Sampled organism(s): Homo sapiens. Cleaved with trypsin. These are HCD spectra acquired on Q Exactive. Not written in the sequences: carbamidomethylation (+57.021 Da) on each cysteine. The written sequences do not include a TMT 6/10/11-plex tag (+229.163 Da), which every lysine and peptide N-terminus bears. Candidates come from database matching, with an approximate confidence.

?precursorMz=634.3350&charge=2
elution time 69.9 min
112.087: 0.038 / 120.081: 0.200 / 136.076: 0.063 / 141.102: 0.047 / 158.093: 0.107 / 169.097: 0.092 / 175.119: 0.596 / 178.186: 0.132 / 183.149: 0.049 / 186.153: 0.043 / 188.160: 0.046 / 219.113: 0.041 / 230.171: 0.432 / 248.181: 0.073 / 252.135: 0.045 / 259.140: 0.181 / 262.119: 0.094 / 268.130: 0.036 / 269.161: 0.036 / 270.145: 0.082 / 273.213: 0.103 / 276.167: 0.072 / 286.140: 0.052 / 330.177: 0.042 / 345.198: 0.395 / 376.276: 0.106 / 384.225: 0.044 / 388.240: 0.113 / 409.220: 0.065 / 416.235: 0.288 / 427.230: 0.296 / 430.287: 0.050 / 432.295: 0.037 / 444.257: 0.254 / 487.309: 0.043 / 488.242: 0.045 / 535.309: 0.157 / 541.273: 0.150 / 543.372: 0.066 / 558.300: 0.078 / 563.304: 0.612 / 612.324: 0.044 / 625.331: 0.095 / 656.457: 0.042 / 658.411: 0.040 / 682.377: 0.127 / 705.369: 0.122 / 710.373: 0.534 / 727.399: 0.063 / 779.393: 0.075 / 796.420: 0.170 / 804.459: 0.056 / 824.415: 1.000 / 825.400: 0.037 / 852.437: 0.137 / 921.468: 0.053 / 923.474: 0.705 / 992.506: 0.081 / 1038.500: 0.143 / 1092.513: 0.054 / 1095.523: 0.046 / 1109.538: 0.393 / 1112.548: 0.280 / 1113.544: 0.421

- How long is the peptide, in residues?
  Peptide length = 9 residues.

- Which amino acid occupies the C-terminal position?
  R, that is, arginine.

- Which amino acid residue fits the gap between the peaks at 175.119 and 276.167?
  The gap equals 101.048 and corresponds to threonine (T), which has a residue mass of 101.048.

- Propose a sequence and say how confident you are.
  - DAFFNPATR (99%)

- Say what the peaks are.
  175.119 [y1+], 276.167 [y2+], 444.257 [y4+], 558.300 [y5+], 705.369 [y6+], 852.437 [y7+], 923.474 [y8+], 345.198 [b1+], 416.235 [b2+], 563.304 [b3+], 710.373 [b4+], 824.415 [b5+], 921.468 [b6+], 992.506 [b7+], 158.093 [y1-NH3+], 259.140 [y2-NH3+], 330.177 [y3-NH3+], 427.230 [y4-NH3+], 541.273 [y5-NH3+], 388.240 [a2+], 535.309 [a3+], 682.377 [a4+], 796.420 [a5+], 625.331 [precursor-H2O++], 141.102 [PA-CO internal], 169.097 [PA internal], 219.113 [AF internal], 252.135 [PAT-H2O internal], 262.119 [FN internal], 270.145 [PAT internal], 112.087 [imm R-NH3], 120.081 [imm F], 230.171 [intact tag]

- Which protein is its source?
  Anoctamin-6 (ANO6, Q4KMQ2), residues 200 to 208.

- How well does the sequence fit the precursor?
  Calculated m/z: 634.3353; error: -0.4 ppm.

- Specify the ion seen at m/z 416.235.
  It is b2+ at m/z 416.235: the first 2 residues (DA), charge 1+.